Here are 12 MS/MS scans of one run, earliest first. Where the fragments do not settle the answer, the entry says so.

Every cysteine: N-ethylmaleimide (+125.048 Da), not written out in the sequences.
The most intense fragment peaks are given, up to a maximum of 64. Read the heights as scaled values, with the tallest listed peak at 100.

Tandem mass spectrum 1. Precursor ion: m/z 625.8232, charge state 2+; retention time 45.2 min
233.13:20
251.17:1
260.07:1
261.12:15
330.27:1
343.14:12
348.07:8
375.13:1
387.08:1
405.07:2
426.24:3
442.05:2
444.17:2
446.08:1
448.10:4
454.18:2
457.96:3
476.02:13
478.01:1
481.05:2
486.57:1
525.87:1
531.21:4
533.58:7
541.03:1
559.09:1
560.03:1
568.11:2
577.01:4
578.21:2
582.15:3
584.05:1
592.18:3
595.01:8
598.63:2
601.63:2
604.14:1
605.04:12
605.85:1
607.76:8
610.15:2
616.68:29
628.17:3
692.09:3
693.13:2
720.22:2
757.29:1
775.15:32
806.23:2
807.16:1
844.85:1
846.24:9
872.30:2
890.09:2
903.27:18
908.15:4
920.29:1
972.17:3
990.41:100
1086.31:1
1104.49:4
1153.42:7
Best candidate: PYSGAFPSTPVK
Probability correct: 0.99
Peak assignments: 233.13: a2 | 261.12: b2 | 343.14: y3 | 348.07: b3 | 405.07: b4 | 426.24: y4-H2O | 444.17: y4 | 448.10: a5 | 457.96: b5-H2O | 476.02: b5 | 531.21: y5 | 605.04: b6-H2O | 605.85: b6-H2O isotope | 616.68: parent-H2O 2+ | 628.17: y6 | 692.09: a7 | 720.22: b7 | 775.15: y7 | 846.24: y8 | 903.27: y9 | 908.15: b9 | 990.41: y10 | 1104.49: b11 | 1153.42: y11

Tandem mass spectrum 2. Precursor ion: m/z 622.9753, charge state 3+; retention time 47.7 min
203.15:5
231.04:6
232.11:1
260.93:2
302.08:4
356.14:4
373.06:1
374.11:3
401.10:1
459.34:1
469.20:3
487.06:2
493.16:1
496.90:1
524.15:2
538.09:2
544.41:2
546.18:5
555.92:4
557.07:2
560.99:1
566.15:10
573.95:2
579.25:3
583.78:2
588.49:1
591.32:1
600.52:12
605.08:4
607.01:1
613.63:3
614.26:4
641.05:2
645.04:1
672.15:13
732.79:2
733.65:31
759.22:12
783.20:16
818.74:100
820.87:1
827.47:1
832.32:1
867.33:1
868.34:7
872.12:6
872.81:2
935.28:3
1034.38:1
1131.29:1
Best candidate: MVAVGQNPEHIIEEDGK via the M+1 peak
Probability correct: 0.98
Peak assignments: 203.15: a2 | 231.04: b2 | 546.18: y15 3+ | 579.25: y16 3+ | 583.78: y10 2+ | 672.15: y6-H2O or a7 | 733.65: y13 2+ | 783.20: y14 2+ | 818.74: y15 2+ | 868.34: y16 2+

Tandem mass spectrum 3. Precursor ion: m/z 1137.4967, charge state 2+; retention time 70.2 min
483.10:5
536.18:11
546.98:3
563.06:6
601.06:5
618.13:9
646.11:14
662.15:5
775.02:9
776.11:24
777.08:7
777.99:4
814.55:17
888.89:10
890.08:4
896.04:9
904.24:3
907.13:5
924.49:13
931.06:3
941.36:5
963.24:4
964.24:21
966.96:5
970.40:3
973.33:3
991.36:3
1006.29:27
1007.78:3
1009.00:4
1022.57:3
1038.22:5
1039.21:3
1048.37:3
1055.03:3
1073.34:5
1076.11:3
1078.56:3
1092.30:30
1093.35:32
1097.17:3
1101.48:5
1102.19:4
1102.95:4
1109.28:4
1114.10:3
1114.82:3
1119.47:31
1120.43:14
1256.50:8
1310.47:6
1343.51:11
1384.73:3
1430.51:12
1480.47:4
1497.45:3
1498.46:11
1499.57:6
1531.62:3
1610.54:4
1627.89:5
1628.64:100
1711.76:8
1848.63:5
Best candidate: VYYGYPTSSYEGMNVEQMR
Probability correct: 0.99
Peak assignments: 483.10: b4 | 563.06: y4 | 618.13: a5 | 646.11: b5 | 662.15: y5 | 776.11: y6 | 777.08: y6 isotope | 814.55: y14 2+ | 896.04: y15 2+ | 907.13: y7 | 964.24: y8 | 1006.29: y17 2+ | 1093.35: y9 | 1256.50: y10 | 1310.47: b11 | 1343.51: y11 | 1430.51: y12 | 1480.47: b13-H2O | 1498.46: b13 | 1499.57: b13 isotope | 1531.62: y13 | 1610.54: y14-H2O | 1628.64: y14 | 1711.76: b15 | 1848.63: y16

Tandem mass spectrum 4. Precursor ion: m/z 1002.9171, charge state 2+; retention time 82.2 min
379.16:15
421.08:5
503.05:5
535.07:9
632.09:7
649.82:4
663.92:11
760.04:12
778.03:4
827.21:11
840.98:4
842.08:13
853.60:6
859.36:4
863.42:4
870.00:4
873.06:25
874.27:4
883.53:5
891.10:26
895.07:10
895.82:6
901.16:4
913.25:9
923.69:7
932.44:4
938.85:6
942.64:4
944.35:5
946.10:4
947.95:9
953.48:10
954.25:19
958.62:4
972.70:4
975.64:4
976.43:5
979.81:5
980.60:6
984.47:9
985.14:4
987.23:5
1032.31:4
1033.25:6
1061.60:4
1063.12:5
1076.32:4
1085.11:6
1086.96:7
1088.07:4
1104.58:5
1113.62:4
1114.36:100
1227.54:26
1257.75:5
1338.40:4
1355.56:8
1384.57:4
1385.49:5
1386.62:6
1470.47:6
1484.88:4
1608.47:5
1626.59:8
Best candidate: ECYEQIN[+0.9840]GDYEGVFGR
Probability correct: 0.95
Peak assignments: 379.16: y3 | 503.05: b3-H2O | 535.07: y5 | 632.09: b4-H2O | 760.04: b5-H2O | 778.03: b5 | 827.21: y7 | 873.06: b6-H2O | 891.10: b6 | 1063.12: b8 | 1114.36: y10 | 1227.54: y11 | 1338.40: y12-NH3 | 1355.56: y12 | 1470.47: b11 | 1608.47: b13-H2O | 1626.59: b13

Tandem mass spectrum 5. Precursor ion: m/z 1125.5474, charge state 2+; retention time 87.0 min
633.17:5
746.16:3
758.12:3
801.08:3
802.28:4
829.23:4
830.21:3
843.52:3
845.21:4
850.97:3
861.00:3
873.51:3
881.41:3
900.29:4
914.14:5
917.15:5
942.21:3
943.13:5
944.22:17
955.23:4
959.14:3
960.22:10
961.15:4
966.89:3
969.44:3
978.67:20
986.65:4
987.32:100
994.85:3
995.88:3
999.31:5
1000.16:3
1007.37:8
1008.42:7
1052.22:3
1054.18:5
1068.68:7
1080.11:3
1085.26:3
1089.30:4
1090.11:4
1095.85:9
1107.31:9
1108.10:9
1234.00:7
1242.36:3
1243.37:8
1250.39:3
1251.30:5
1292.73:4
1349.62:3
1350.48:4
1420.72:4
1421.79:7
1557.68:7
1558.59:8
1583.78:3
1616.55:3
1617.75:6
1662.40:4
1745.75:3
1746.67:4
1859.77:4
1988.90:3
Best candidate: IYPNGFHAVQDFNLEIEDK via the M+1 peak
Probability correct: 0.85
Competing matches: IYPN[+0.9840]GFHAVQDFNLEIEDK, probability 0.05
The extra dalton could be deamidation or an isotope peak.
Peak assignments (top candidate): 633.17: y5 | 746.16: y6 | 829.23: b7 | 881.41: y15 2+ | 900.29: b8 | 987.32: y17 2+ | 999.31: b9 | 1000.16: b9 isotope | 1007.37: y8 | 1242.36: b11 | 1250.39: y10 | 1349.62: y11 | 1420.72: y12 | 1557.68: y13 | 1558.59: y13 isotope | 1616.55: b14 | 1745.75: b15

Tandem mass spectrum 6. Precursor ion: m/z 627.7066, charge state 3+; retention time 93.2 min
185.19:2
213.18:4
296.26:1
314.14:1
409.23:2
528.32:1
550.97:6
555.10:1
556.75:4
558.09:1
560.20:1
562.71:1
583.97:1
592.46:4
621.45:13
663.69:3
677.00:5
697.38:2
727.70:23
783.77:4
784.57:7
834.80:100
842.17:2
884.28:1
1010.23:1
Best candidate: LVTITVCTARPGIIIGK via the M+1 peak
Probability correct: 0.90
Peak assignments: 213.18: b2 | 314.14: b3 | 528.32: b5 | 556.75: y15 3+ | 592.46: b10 2+ | 621.45: parent-H2O 3+ | 677.00: y12 2+ | 697.38: y7 | 727.70: y13 2+ | 783.77: y14 2+ | 834.80: y15 2+

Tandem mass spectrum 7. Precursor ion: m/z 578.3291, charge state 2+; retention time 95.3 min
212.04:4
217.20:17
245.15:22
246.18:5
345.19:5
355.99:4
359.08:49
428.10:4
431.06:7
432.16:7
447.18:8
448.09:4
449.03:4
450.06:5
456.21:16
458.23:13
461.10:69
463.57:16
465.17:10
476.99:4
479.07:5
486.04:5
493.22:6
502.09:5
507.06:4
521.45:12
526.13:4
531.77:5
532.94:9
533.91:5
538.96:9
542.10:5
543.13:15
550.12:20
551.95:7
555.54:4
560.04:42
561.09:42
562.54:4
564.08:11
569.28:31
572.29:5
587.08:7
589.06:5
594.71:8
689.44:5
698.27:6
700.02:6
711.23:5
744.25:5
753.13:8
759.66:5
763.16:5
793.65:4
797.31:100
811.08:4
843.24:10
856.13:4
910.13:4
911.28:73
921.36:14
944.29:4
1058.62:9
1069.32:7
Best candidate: PFNPLELVAR
Probability correct: 0.99
Peak assignments: 217.20: a2 | 245.15: b2 | 345.19: y3 | 359.08: b3 | 428.10: a4 | 447.18: y8-H2O 2+ | 456.21: b4 | 458.23: y4 | 698.27: b6 | 797.31: y7 | 911.28: y8 | 1058.62: y9

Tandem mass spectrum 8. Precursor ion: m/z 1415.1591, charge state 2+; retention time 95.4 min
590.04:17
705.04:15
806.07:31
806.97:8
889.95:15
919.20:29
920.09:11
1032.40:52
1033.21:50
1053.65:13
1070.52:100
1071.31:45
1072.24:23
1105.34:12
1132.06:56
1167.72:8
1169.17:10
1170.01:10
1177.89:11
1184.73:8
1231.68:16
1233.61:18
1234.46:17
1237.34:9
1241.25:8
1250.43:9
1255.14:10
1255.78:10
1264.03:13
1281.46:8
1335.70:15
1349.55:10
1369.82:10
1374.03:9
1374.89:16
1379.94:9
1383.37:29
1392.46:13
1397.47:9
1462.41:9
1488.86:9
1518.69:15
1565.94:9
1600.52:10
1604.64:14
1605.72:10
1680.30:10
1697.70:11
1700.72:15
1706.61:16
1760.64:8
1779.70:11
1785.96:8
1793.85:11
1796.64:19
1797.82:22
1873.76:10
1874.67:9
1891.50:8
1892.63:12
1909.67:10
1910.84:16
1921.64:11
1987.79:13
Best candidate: GFEAITSSDQSTSGSEIVLLTDGEDNR via the M+1 peak
Probability correct: 0.90
Peak assignments: 590.04: y5 | 705.04: y6 | 806.07: y7 | 806.97: y7 isotope | 919.20: y8 | 920.09: y8 isotope | 1032.40: y9 | 1105.34: b11-H2O or y21 2+ | 1604.64: y15 | 1605.72: y15 isotope | 1697.70: b17 | 1779.70: b18-NH3 | 1796.64: b18 | 1797.82: b18 isotope | 1892.63: b19-NH3 | 1909.67: b19

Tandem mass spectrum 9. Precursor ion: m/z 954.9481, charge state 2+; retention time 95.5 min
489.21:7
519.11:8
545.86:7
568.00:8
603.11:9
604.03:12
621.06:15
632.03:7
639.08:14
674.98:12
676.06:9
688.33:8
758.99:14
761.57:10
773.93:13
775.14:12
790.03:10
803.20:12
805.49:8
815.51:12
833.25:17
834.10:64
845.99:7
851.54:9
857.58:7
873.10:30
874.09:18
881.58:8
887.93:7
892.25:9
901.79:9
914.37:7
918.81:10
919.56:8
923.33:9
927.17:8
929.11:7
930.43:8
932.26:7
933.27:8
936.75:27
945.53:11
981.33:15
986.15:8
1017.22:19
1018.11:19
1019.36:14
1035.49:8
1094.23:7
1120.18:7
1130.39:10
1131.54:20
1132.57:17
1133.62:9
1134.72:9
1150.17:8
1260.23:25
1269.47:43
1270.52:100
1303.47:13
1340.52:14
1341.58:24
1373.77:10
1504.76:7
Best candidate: TSTDYAPWIVVEGNCK via the M+1 peak
Probability correct: 0.99
Peak assignments: 489.21: y3 | 545.86: y4 | 568.00: b5 | 621.06: b6-H2O | 639.08: b6 | 674.98: y5 | 773.93: y6 | 873.10: y7 | 874.09: y7 isotope | 945.53: parent-H2O 2+ | 986.15: y8 | 1017.22: b9-H2O | 1035.49: b9 | 1269.47: y10 | 1340.52: y11

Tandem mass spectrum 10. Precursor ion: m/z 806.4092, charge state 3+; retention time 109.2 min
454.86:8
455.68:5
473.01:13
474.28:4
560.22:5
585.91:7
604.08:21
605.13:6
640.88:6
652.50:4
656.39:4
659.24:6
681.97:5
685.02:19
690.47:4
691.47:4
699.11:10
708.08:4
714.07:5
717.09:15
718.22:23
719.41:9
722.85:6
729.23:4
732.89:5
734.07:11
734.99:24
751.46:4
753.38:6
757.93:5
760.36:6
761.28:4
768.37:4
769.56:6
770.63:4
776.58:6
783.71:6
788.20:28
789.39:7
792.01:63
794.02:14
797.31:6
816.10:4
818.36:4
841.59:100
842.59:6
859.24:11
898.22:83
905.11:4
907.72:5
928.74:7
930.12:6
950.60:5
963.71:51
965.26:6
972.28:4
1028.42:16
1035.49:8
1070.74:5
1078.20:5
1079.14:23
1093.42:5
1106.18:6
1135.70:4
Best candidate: EMTEMLVDVPVEIDQDVAVRK via the M+1 peak
Probability correct: 0.99
Peak assignments: 604.08: b5-H2O | 605.13: b5-H2O isotope | 685.02: y12 2+ | 792.01: y14 2+ | 841.59: y15 2+ | 898.22: y16 2+ | 963.71: y17 2+ | 1028.42: y18 2+

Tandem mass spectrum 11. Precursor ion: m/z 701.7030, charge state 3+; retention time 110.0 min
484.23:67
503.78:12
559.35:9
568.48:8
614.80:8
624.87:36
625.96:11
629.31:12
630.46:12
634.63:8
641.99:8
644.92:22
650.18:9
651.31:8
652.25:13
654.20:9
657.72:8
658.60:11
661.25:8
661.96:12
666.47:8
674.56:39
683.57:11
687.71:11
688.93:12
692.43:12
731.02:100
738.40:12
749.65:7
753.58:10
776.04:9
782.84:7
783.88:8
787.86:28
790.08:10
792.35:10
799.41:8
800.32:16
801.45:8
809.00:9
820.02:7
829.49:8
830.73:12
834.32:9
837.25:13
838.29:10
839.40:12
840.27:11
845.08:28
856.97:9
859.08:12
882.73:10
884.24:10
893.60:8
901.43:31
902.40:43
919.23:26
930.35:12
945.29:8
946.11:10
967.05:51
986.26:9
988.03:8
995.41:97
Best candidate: LGENDILVIEGIHCLNPK via the M+1 peak
Probability correct: 0.80
Competing matches: LGEN[+0.9840]DILVIEGIHCLNPK, probability 0.20
The extra dalton could be deamidation or an isotope peak.
Peak assignments (top candidate): 484.23: b9 2+ | 568.48: y9 2+ or b11-H2O 2+ | 624.87: y10 2+ | 674.56: y11 2+ | 731.02: y12 2+ | 738.40: b7-NH3 | 845.08: y14 2+ | 902.40: y15 2+ | 995.41: y17 2+

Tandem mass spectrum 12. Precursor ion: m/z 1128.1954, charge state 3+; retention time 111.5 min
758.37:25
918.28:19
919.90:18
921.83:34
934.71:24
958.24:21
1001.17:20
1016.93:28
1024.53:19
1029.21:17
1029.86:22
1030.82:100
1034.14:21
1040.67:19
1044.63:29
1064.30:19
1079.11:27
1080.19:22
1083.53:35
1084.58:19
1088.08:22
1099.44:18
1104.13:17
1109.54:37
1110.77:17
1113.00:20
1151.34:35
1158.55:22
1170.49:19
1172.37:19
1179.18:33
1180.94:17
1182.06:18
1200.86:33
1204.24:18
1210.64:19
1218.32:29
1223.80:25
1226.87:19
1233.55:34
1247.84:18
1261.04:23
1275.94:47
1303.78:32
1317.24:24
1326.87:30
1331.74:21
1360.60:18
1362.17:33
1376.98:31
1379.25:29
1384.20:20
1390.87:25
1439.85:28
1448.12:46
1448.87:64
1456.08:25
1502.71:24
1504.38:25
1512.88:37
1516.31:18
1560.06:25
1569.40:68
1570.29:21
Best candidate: MLLEDETDCFAFLAGHESFAAAEGAIGIAEK via the M+1 peak
Probability correct: 0.99
Peak assignments: 758.37: y8 | 921.83: y19 2+ | 1024.53: b17 2+ | 1030.82: y21 2+ | 1104.13: y22 2+ | 1218.32: y23 2+ | 1247.84: y13 or b22 2+ | 1275.94: y24 2+ | 1303.78: b23-H2O 2+ | 1376.98: b25 2+ | 1390.87: y26 2+ | 1448.12: y27 2+ | 1512.88: y28 2+ | 1569.40: y29 2+

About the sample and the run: Protein cleavage by trypsin. Setup: Orbitrap Fusion Lumos, CID. Low-resolution MS/MS; allow 0.5 m/z on fragment masses.